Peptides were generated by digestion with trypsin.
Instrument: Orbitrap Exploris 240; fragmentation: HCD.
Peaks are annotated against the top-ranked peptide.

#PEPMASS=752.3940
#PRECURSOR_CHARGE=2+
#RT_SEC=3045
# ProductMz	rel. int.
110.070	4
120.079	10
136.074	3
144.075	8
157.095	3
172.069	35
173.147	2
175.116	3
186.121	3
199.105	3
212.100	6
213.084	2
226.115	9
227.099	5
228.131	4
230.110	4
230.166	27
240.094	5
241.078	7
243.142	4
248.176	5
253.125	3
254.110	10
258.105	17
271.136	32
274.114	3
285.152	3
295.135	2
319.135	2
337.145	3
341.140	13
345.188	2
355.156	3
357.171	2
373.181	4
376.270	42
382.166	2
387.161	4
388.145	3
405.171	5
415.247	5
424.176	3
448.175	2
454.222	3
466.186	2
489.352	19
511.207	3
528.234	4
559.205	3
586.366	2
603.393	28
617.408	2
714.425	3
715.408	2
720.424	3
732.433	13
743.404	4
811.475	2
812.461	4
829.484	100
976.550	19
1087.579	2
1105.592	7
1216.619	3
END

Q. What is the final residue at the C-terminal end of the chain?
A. Lysine (K)

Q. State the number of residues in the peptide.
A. A total of 11 residues.

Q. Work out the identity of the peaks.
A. immonium F (120.08); a2 (144.08); int. GV (157.10); b2 (172.07); int. PE-CO (199.11); int. PE (227.10); int. VQ (228.13); int. QE-CO (230.11); cleaved tag (230.17); int. QE-H2O (240.09); a3 (243.14); b3-H2O (253.13); b3-NH3 (254.11); int. QE (258.11); b3 (271.14); int. GVQ (285.15); int. PEN (341.14); int. VQE (357.17); y1 (376.27); b4-NH3 (382.17); int. QEF-H2O (387.16); int. QEF (405.17); y5 2+ (415.25); int. PENI (454.22); y2 (489.35); b5-NH3 (511.21); b5 (528.23); y3-NH3 (586.37); y3 (603.39); y4-H2O (714.43); y4-NH3 (715.41); y4 (732.43); y5-H2O (811.48); y5-NH3 (812.46); y5 (829.48); y6 (976.55); y7-H2O (1087.58); y7 (1105.59); y8-NH3 (1216.62)

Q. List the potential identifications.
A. NGVQEFPENIK[TMT6plex] (prob. 99%)

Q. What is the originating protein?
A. Leucine-rich repeat-containing protein 7 (Lrrc7, Q80TE7), residues 102 to 112.